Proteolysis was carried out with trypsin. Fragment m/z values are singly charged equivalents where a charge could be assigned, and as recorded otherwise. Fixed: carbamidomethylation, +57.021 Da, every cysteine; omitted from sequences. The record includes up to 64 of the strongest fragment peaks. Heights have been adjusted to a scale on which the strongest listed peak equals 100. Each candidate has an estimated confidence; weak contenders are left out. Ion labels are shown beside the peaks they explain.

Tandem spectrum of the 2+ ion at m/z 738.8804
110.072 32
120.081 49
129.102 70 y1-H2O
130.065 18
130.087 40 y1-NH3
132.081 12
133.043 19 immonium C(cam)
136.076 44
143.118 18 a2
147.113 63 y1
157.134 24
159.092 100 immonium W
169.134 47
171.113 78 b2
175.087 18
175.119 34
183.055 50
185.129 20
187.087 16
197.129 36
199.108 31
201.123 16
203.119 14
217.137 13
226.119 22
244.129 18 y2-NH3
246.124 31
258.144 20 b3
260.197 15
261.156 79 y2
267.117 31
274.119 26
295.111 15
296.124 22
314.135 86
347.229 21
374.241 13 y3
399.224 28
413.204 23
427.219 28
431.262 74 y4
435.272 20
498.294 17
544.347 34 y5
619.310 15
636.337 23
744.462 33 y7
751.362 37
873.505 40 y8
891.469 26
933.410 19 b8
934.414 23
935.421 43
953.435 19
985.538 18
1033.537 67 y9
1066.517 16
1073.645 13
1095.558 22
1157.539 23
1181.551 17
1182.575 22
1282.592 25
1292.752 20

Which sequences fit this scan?
  LGSWCESLLGINK 0.99